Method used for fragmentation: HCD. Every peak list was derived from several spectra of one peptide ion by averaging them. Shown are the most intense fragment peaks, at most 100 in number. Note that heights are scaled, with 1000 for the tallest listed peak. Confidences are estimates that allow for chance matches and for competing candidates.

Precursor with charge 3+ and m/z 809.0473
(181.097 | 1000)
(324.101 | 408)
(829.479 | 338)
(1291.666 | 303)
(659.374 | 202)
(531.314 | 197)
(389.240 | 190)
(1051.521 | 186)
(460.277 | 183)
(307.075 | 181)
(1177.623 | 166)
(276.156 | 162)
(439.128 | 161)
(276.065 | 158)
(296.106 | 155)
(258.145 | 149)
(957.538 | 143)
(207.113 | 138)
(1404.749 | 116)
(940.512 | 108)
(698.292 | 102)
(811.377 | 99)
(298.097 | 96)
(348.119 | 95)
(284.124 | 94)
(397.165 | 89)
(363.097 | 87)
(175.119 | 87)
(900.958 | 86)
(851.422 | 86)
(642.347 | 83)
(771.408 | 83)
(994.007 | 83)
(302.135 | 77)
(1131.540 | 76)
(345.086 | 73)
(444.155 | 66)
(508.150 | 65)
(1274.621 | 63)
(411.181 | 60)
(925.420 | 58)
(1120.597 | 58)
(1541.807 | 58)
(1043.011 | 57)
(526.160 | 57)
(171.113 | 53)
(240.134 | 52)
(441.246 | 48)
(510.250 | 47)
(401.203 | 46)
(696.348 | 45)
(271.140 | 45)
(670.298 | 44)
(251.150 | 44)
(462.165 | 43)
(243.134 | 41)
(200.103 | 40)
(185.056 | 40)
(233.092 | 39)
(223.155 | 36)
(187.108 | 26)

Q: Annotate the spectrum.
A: 276.16 -> y2 +EK; 389.24 -> y3 +L; 460.28 -> y4 +A; 531.31 -> y5 +A; 659.37 -> y6 +Q; 829.48 -> y8 +GI; 957.54 -> y9 +Q; 1120.60 -> y10 +Y; 1177.62 -> y11 +G; 1291.67 -> y12 +N; 1404.75 -> y13 +I; 1541.81 -> y14 +H; 771.41 -> y14^2; 851.42 -> y15^2 +C(cam); 900.96 -> y16^2 +V; 994.01 -> y18^2 +SV; 1051.52 -> y19^2 +D; 1131.54 -> y20^2 +C(cam); 324.10 -> b2 +YC(cam); 439.13 -> b3 +D; 526.16 -> b4 +S; 258.15 -> y2-18; 642.35 -> y6-17; 940.51 -> y9-17; 1043.01 -> y19-17^2; 508.15 -> b4-18; 296.11 -> a2; 171.11 -> GI internal; 187.11 -> SV internal; 200.10 -> QA internal; 223.16 -> HI-28 internal; 243.13 -> LE internal; 251.15 -> HI internal; 271.14 -> QAA internal; 276.07 -> C(cam)D internal; 284.12 -> DSV-18 internal; 298.10 -> C(cam)H internal; 302.14 -> DSV internal; 345.09 -> C(cam)DS-18 internal; 363.10 -> C(cam)DS internal; 397.17 -> VC(cam)H internal; 401.20 -> DSVV internal; 411.18 -> C(cam)HI internal; 462.17 -> C(cam)DSV internal; 510.25 -> VC(cam)HI internal

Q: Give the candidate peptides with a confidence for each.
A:
#1 YC(cam)DSVVC(cam)HINGYQGIQAALEK [0.99]

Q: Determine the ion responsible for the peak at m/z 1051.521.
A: m/z 1051.521 is due to y19^2, that is, the last 19 residues (DSVVCHINGYQGIQAALEK), charge 2+.

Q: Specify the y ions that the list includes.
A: y2, y3, y4, y5, y6, y8, y9, y10, y11, y12, y13, y14, y15, y16, y18, y19 and y20.

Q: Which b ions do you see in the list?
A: b2, b3 and b4.